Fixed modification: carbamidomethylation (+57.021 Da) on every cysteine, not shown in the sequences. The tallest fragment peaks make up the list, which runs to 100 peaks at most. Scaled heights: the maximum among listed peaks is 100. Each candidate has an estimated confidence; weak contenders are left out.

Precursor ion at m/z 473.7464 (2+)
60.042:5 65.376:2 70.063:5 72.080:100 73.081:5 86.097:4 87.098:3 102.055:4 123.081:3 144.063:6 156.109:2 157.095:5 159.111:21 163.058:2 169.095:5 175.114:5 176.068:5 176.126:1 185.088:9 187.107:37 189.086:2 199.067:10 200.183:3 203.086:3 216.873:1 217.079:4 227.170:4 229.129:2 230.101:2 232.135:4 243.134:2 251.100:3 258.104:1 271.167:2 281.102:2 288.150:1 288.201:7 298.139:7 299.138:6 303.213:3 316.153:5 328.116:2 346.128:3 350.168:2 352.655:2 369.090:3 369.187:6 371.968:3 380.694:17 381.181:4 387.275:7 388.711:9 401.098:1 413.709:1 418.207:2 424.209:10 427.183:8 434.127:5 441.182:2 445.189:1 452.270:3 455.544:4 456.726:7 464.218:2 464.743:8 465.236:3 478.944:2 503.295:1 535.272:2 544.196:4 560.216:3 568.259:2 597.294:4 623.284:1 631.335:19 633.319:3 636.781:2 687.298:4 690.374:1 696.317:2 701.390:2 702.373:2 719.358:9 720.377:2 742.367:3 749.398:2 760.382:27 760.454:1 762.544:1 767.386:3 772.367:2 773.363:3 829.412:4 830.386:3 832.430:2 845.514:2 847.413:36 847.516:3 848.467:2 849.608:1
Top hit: VSEEDVIR, probability 99%
Theoretical neutral mass: 945.4767 Da
Precursor error: +1.6 ppm
Cleavages seen: 7 of 7
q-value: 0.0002
Source protein: mitochondrial processing peptidase (L484_021009, W9QID6)
Labelled peaks: 72.080 = V immonium; 86.097 = L/I immonium; 102.055 = E immonium; 159.111 = a2; 169.095 = b2-H2O; 187.107 = b2; 189.086 = internal SE-CO; 217.079 = internal SE; 243.134 = y4-NH3++; 288.150 = a3; 288.201 = y2; 298.139 = b3-H2O; 316.153 = b3; 380.694 = y6++; 387.275 = y3; 424.209 = y7++; 427.183 = b4-H2O; 445.189 = b4; 464.743 = precursor-H2O++; 465.236 = precursor-NH3++; 560.216 = b5; 631.335 = y5; 742.367 = y6-H2O; 760.382 = y6; 772.367 = b7; 829.412 = y7-H2O; 830.386 = y7-NH3; 847.413 = y7

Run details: Species: Morus alba. Conditions of this sample: material: suspension culture cells; extract: total protein, phenol extraction, tryptic digest. Proteins were proteolysed with trypsin. The spectra come from 6550 iFunnel Q-TOF LC/MS, and fragmentation was by CID.